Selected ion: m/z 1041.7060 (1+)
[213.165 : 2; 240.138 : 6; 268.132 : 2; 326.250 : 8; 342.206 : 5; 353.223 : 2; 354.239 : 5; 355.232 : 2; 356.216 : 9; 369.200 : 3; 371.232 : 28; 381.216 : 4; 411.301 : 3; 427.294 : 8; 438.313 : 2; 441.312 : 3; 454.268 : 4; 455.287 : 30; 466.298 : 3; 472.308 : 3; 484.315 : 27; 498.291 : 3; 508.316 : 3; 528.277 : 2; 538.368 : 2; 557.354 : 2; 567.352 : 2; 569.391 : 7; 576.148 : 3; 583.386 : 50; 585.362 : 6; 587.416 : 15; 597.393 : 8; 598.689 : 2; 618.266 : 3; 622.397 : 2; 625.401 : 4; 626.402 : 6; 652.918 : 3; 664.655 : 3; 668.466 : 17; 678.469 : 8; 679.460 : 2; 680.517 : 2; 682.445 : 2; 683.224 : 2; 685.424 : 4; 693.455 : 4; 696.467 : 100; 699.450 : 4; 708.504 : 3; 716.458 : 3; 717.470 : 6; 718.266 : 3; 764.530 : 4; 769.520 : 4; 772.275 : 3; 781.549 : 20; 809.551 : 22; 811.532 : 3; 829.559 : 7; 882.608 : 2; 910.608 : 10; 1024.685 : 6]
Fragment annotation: 587.42 is y5; 716.46 is y6 +E; 829.56 is y7 +L; 213.17 is b2 +VI; 326.25 is b3 +L; 455.29 is b4 +E; 583.39 is b5 +K; 696.47 is b6 +I; 809.55 is b7 +L; 910.61 is b8 +T; 441.31 is y4-H2O; 569.39 is y5-H2O; 699.45 is y6-NH3; 811.53 is y7-H2O; 678.47 is b6-H2O; 679.46 is b6-NH3; 427.29 is a4; 668.47 is a6; 781.55 is a7; 882.61 is a8; 1024.69 is prec-NH3; 353.22 is int(LEK-H2O); 356.22 is int(ILE); 371.23 is int(LEK); 484.32 is int(ILEK)
Leading candidate: VILEKILTI - firm
Matched intensity: 75%; Bonds covered: 7 of 8; Precursor neutral mass: 1040.699 Da; Order not fixed by the main ion series: V1-I2

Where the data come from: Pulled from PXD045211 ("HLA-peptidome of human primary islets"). Material from Homo sapiens was analysed. Conditions of this sample: material: pancreatic islets; clinical group: non-diabetic donor; treatment: none (untreated); extract: HLA class I-bound peptides (W6/32 immunoprecipitation). The peptides were measured without protease digestion. Data were collected on timsTOF SCP.